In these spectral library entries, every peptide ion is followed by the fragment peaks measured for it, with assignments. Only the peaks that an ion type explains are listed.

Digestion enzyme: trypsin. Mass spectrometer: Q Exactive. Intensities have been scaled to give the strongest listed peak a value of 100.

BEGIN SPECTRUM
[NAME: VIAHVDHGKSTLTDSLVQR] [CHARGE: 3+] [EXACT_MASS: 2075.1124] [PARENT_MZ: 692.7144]
175.119; I=53 [y1]
181.110; I=14 [internal AH-CO]
185.165; I=100 [a2]
186.123; I=14 [internal GK]
187.145; I=9 [internal TL-CO]
195.087; I=10 [internal HG]
201.123; I=25 [internal SL]
209.104; I=48 [internal AH]
209.138; I=11 [internal HV-CO]
213.160; I=43 [b2]
215.138; I=10 [internal TL]
216.134; I=19 [internal KS]
217.081; I=8 [internal TD]
237.134; I=15 [internal HV]
253.093; I=18 [internal DH]
286.151; I=16 [y2-NH3]
308.172; I=20 [internal AHV]
352.161; I=20 [internal HVD]
393.261; I=15 [a4]
402.246; I=18 [y3]
421.257; I=21 [b4]
423.198; I=19 [internal AHVD]
515.336; I=10 [y4]
520.327; I=8 [b5]
602.362; I=88 [y5]
635.354; I=14 [b6]
717.390; I=41 [y6]
721.393; I=17 [y13^2]
818.437; I=79 [y7]
828.445; I=12 [y15^2]
931.522; I=33 [y8]
1032.566; I=24 [y9]
1101.592; I=8 [y10-H2O]
1119.602; I=42 [y10]
1304.714; I=16 [y12]
END SPECTRUM
How sure: 99%

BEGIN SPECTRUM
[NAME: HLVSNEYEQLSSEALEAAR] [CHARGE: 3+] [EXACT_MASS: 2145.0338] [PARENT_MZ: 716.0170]
136.076; I=100 [Y immonium]
157.133; I=8 [internal AL-CO]
173.128; I=6 [internal LS-CO]
175.119; I=29 [y1]
185.128; I=13 [internal AL]
201.087; I=34 [internal EA]
201.122; I=17 [internal LS]
215.139; I=22 [internal LE-CO]
217.081; I=11 [internal SE]
223.155; I=11 [a2]
225.123; I=8 [internal LE-H2O]
240.098; I=15 [internal EQ-H2O]
243.133; I=18 [internal LE]
244.093; I=12 [internal NE]
246.157; I=7 [y2]
251.150; I=27 [b2]
258.109; I=10 [internal EQ]
293.114; I=11 [internal EY]
317.193; I=19 [y3]
331.124; I=6 [internal SNE]
332.209; I=12 [b3-H2O]
350.219; I=10 [b3]
446.236; I=18 [y4]
551.294; I=9 [b5]
559.321; I=17 [y5]
630.359; I=30 [y6]
680.336; I=56 [b6]
759.400; I=17 [y7]
843.397; I=22 [b7]
846.431; I=31 [y8]
933.464; I=58 [y9]
972.441; I=16 [b8]
977.465; I=10 [b18-H2O^2]
1046.546; I=16 [y10]
1100.503; I=18 [b9]
END SPECTRUM
How sure: 99%

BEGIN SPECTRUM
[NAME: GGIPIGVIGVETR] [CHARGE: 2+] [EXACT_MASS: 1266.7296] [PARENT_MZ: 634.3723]
129.102; I=37 [internal GV-CO]
157.097; I=2 [internal GV]
158.092; I=3 [y1-NH3]
175.119; I=11 [y1]
183.149; I=93 [internal IP-CO]
200.139; I=4 [a3]
201.124; I=4 [internal VE-CO]
211.144; I=27 [internal IP]
228.134; I=5 [b3]
229.118; I=4 [internal VE]
259.140; I=3 [y2-NH3]
268.165; I=27 [internal GIP]
270.182; I=4 [internal IGV]
276.167; I=30 [y2]
297.192; I=5 [a4]
325.188; I=7 [b4]
327.203; I=2 [internal GVIG]
367.234; I=18 [internal PIGV]
405.212; I=4 [y3]
480.319; I=3 [internal PIGVI]
504.278; I=4 [y4]
520.810; I=3 [y10^2]
544.273; I=3 [y5-NH3]
561.299; I=37 [y5]
657.358; I=2 [y6-NH3]
674.384; I=50 [y6]
773.451; I=10 [y7]
813.449; I=3 [y8-NH3]
830.473; I=100 [y8]
943.558; I=23 [y9]
1040.609; I=30 [y10]
END SPECTRUM
How sure: 99%

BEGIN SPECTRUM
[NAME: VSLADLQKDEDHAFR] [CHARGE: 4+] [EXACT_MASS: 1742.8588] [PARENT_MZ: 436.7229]
120.081; I=100 [F immonium]
158.092; I=7 [y1-NH3]
159.113; I=18 [a2]
175.119; I=33 [y1]
187.107; I=12 [b2]
265.645; I=9 [y4^2]
300.155; I=20 [internal LAD]
322.187; I=15 [y2]
393.224; I=27 [y3]
509.241; I=18 [y8^2]
530.282; I=59 [y4]
564.264; I=9 [y9-H2O^2]
564.759; I=26 [y9-NH3^2]
645.308; I=14 [y5]
722.847; I=12 [y12^2]
774.351; I=20 [y6]
889.380; I=40 [y7]
1017.474; I=32 [y8]
END SPECTRUM
How sure: 99%